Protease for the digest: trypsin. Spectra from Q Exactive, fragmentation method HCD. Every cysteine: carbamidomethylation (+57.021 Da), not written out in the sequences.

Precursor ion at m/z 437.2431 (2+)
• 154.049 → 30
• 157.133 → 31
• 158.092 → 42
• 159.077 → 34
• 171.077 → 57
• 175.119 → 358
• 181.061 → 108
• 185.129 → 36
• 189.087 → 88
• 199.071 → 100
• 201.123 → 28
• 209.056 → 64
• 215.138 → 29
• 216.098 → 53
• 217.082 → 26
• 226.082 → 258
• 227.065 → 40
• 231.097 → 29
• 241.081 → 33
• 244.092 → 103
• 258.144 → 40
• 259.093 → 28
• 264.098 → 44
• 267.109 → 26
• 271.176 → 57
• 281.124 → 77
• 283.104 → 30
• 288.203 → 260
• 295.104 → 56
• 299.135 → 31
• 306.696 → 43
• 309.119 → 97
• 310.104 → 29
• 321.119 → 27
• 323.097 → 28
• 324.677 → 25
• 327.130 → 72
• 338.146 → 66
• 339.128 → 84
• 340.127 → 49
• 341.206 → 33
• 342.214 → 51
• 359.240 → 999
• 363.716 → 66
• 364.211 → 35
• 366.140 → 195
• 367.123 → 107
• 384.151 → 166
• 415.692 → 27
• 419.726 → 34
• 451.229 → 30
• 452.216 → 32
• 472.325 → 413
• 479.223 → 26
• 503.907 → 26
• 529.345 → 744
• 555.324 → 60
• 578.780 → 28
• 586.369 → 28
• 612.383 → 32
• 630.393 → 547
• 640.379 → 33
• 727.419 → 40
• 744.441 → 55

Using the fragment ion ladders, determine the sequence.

The precursor's neutral mass is 872.472 Da, given m/z 437.2431 and charge 2+.

For the y series, read from the C-terminus and start from water plus a proton (19.018):
y1 175.119: +156.101 = R
y2 288.203: +113.084 = L/I
y3 359.240: +71.037 = A
y4 472.325: +113.085 = L/I
y5 529.345: +57.020 = G
y6 630.393: +101.048 = T
y7 744.441: +114.048 = N
Between the last y ion and the whole peptide (MH+): 129.04 = E

Spectrum assigned to ENTGLALR (calc. 872.472 Da). These steps cannot tell L from I.

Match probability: 99%
Ion assignments: 157.133 -> int LA-CO | 158.092 -> y1-NH3+ | 159.077 -> int TG | 175.119 -> y1+ | 185.129 -> int LA | 216.098 -> a2+ | 226.082 -> b2-H2O+ | 227.065 -> b2-NH3+ | 244.092 -> b2+ | 271.176 -> y2-NH3+ | 288.203 -> y2+ | 306.696 -> y6-H2O++ | 327.130 -> b3-H2O+ | 342.214 -> y3-NH3+ | 359.240 -> y3+ | 363.716 -> y7-H2O++ | 364.211 -> y7-NH3++ | 384.151 -> b4-H2O+ | 472.325 -> y4+ | 529.345 -> y5+ | 612.383 -> y6-H2O+ | 630.393 -> y6+ | 744.441 -> y7+